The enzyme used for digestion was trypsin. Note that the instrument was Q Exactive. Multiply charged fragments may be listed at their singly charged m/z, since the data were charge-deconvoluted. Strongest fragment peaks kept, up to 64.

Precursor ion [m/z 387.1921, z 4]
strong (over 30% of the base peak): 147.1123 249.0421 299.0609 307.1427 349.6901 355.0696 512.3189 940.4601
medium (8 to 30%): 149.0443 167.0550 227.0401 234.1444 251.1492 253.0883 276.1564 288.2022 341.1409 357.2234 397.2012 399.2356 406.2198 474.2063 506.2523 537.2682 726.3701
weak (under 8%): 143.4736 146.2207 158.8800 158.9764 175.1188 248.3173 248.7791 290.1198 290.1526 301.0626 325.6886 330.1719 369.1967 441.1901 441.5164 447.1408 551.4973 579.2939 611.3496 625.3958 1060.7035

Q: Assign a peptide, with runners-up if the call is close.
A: FGDRIHVDAEVC(cam)K 0.99

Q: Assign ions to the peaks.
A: 940.4601 -> b8, 307.1427 -> y2, 147.1123 -> y1, 726.3701 -> b6, 506.2523 -> b9++, 290.1198 -> y2-NH3